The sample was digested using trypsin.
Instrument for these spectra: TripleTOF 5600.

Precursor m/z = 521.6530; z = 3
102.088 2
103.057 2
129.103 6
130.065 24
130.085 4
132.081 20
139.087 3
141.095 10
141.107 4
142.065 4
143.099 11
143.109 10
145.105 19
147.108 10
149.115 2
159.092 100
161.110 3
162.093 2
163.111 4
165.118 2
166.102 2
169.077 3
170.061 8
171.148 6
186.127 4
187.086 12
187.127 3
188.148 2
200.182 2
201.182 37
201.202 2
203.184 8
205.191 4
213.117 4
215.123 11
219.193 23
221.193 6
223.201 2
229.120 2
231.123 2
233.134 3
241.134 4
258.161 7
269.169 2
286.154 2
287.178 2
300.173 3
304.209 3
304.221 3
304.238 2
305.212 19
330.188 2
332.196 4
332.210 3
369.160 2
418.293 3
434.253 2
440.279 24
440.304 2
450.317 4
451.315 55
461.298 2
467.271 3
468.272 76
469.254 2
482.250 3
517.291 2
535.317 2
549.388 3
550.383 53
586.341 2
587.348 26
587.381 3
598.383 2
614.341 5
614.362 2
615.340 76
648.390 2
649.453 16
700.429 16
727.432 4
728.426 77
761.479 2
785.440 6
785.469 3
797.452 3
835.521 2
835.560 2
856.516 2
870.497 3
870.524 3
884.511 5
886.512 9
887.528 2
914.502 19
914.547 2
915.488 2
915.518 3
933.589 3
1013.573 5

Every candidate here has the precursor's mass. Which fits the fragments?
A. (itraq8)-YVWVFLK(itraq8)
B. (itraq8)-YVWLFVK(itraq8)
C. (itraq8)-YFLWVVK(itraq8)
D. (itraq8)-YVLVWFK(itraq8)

Answer C: (itraq8)-YFLWVVK(itraq8).

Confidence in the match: confident, 99%
What each peak is:
ion	m/z
immonium W	159.092
b3	728.426
b1	468.272
b2	615.340
y1	451.315
y2	550.383
a2	587.348
a1	440.279
cleaved tag	305.212
b4	914.502
a3	700.429
y3	649.453
a4	886.512
internal-WV-28	258.161
b5	1013.573
y4	835.521
internal-WV	286.154